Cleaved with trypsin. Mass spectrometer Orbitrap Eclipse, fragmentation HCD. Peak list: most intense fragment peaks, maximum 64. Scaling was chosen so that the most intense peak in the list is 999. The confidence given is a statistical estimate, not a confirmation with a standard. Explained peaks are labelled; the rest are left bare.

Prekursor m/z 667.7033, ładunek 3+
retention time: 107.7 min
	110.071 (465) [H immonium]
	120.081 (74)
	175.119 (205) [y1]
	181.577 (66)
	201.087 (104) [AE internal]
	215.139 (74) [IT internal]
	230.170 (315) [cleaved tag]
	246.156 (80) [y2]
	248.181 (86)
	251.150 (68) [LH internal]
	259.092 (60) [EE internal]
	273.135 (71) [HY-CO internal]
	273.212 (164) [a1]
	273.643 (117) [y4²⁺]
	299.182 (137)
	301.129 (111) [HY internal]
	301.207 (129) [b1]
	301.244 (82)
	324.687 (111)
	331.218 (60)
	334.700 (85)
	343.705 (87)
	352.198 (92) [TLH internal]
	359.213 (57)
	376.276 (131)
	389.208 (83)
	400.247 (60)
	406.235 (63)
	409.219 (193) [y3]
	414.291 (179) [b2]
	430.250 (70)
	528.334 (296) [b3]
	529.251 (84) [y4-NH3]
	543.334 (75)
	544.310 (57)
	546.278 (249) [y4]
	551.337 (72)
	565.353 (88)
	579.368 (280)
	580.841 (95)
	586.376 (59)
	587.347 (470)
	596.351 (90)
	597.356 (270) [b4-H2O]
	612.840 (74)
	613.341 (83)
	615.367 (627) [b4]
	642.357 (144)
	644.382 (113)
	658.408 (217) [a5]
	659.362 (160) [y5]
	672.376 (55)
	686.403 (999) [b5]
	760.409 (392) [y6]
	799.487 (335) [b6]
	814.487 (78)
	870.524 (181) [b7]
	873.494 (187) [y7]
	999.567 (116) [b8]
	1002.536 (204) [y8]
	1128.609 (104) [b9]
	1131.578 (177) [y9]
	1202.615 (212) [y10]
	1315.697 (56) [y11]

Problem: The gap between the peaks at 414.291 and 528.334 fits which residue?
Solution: The spacing comes out at 114.043. That corresponds to asparagine (N), residue mass 114.043.

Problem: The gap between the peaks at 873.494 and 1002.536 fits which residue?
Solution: Gap: 129.042 | Match: glutamate (E) | Residue mass: 129.043

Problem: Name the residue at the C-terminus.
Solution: Arginine [R].

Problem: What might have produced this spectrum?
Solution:
  [+229.1629]-ALNSALAEEITLHYAR - confident, 99%

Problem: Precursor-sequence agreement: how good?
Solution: Since the calculated m/z is 667.7037, the error works out to -0.7 ppm.

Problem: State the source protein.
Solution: Protein phosphatase 1 regulatory subunit 3F (Ppp1r3f, Q9JIG4), residues 542 to 557.

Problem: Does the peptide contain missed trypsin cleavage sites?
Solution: No missed cleavages.

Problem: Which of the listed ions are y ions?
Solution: y1, y2, y3, y4, y5, y6, y7, y8, y9, y10 and y11.